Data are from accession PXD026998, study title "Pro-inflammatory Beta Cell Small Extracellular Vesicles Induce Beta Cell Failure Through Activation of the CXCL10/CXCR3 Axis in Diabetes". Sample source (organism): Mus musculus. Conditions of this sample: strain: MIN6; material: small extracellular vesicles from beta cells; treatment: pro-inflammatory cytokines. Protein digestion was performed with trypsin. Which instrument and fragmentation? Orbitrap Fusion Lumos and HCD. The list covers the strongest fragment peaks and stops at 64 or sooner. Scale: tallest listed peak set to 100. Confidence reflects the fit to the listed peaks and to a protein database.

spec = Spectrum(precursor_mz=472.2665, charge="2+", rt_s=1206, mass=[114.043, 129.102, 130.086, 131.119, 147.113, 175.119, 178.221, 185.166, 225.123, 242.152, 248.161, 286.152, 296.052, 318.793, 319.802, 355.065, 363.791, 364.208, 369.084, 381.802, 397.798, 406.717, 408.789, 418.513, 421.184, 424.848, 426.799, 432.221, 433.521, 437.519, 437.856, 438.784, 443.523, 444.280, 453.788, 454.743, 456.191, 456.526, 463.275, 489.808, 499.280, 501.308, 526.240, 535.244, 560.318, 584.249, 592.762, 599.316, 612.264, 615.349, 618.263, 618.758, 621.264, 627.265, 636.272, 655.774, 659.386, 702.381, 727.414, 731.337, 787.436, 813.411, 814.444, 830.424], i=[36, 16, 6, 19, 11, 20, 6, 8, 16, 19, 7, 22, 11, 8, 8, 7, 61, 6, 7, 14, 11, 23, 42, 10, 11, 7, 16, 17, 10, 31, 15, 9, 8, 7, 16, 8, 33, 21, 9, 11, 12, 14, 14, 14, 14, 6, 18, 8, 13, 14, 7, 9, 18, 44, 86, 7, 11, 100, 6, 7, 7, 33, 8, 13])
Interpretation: LQSNGPVTK
ID confidence: 0.99
Alternative assignments: none
Modifications: none
Monoisotopic mass: 942.5134 Da
Bonds covered: 7 of 8
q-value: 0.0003
Taxon: Mus musculus
Order not fixed by the main ion series: P6-V7
Ions assigned:
y1-18: 129.102
y1-17: 130.086
y1: 147.113
b2-17: 225.123
b2: 242.152
y2: 248.161
y8-18(2+): 406.717
y4: 444.280
y5: 501.308
y6: 615.349
y7: 702.381
y8-17: 813.411
y8: 830.424